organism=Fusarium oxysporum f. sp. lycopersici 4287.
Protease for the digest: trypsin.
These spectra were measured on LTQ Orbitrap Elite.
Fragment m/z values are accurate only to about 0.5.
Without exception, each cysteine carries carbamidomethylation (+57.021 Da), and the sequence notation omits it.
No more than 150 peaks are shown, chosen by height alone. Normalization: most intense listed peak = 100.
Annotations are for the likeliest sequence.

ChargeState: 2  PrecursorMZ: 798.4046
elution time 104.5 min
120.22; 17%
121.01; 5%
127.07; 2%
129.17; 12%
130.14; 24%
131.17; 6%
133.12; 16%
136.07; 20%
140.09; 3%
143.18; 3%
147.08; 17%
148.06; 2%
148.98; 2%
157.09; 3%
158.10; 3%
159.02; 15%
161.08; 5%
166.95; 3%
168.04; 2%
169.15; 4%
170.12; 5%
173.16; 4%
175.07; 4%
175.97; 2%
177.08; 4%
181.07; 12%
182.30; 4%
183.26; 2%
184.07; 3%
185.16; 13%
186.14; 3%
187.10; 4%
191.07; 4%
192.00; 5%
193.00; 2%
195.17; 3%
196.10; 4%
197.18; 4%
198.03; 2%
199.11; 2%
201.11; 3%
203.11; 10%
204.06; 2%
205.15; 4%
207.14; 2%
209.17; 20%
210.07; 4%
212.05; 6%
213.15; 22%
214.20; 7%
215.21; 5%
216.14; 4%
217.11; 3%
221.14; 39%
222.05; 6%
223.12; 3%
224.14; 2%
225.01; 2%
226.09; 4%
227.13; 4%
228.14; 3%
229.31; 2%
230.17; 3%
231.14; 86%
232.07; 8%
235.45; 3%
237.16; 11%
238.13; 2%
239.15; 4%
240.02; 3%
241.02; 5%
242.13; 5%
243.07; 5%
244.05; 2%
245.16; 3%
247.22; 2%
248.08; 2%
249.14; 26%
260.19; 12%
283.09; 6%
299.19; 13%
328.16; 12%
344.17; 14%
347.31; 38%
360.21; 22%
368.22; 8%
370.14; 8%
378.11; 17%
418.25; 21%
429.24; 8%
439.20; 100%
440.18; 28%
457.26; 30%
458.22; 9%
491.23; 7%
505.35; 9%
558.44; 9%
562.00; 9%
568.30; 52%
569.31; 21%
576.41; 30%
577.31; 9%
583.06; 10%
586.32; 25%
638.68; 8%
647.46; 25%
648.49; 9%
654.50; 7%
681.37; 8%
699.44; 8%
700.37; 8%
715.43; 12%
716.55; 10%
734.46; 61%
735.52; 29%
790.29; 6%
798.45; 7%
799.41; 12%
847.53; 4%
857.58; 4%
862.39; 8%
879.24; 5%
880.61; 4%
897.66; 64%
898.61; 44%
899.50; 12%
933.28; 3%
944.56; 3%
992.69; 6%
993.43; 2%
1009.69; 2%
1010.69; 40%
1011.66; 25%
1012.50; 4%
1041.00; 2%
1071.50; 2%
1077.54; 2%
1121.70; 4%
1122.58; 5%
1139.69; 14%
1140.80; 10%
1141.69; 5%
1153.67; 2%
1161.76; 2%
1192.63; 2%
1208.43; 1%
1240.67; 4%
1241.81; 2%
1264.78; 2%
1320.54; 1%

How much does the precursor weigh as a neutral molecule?
The neutral mass is 1594.795 Da, from (m/z − 1.00728) × 2.

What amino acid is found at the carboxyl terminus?
Lysine (K)

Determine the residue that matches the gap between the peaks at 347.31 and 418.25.
Gap 70.94: alanine (A), residue mass 71.04.

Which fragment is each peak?
147.08 = y1 | 260.19 = y2 | 347.31 = y3 | 418.25 = y4 | 576.41 = y6 | 647.46 = y7 | 734.46 = y8 | 897.66 = y9 | 1010.69 = y10 | 1139.69 = y11 | 1240.67 = y12 | 209.17 = b2 | 457.26 = b4 | 586.32 = b5 | 699.44 = b6 | 862.39 = b7 | 1077.54 = b10 | 129.17 = y1-H2O | 130.14 = y1-NH3 | 558.44 = y6-H2O | 1121.70 = y11-H2O | 191.07 = b2-H2O | 439.20 = b4-H2O | 568.30 = b5-H2O | 681.37 = b6-H2O | 181.07 = a2 | 328.16 = a3 | 429.24 = a4 | 120.22 = imm. F | 136.07 = imm. Y | 458.22 = b4 M+1 | 577.31 = y6 M+1 | 648.49 = y7 M+1 | 735.52 = y8 M+1 | 898.61 = y9 M+1 | 1011.66 = y10 M+1 | 1140.80 = y11 M+1 | 1241.81 = y12 M+1

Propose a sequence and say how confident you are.
[Gln->pyro-Glu]-QPFTELYSAGTASLK, almost certain

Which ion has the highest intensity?
The ion observed at m/z 439.20 is b4-H2O. It represents the first 4 residues (QPFT), charge 1+ after loss of water.

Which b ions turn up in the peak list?
b2, b4, b5, b6, b7 and b10.

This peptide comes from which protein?
Peptide hydrolase (FOXG_09102, A0A0J9VAF2), residues 84 to 98.

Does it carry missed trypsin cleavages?
None present.